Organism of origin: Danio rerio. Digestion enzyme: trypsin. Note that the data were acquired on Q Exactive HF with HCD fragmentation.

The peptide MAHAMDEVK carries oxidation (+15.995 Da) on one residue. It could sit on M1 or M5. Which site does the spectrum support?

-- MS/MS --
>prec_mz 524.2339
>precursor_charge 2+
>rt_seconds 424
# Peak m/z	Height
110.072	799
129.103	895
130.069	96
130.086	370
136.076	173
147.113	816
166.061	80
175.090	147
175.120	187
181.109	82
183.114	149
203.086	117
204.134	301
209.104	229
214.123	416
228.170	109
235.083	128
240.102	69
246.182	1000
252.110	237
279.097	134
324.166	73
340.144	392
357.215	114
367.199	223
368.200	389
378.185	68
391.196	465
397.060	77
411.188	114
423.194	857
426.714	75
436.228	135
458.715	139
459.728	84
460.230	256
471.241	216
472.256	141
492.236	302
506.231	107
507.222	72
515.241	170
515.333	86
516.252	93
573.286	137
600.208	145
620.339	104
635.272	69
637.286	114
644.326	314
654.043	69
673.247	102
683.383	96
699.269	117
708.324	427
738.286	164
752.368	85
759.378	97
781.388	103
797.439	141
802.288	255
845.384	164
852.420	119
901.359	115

The modification sits at M5, so the peptide is MAHAM(+15.99)DEVK. M5 accounts for b3 at 340.144, y7++ at 423.194 and y6 at 708.324, which M1 cannot do.

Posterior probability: 99%
Interpreted peaks: 110.072 [imm(H)]; 129.103 [y1-H2O]; 130.086 [y1-NH3]; 147.113 [y1]; 175.090 [a2]; 181.109 [int AH-CO]; 203.086 [b2]; 209.104 [int AH]; 228.170 [y2-H2O]; 246.182 [y2]; 340.144 [b3]; 357.215 [y3-H2O]; 391.196 [y7-CH4SO++]; 423.194 [y7++]; 426.714 [y8-CH4SO++]; 458.715 [y8++]; 492.236 [precursor-CH4SO++]; 573.286 [y5-CH4SO]; 637.286 [y5]; 644.326 [y6-CH4SO]; 673.247 [b6]; 708.324 [y6]; 738.286 [b7-CH4SO]; 781.388 [y7-CH4SO]; 802.288 [b7]; 845.384 [y7]; 852.420 [y8-CH4SO]; 901.359 [b8]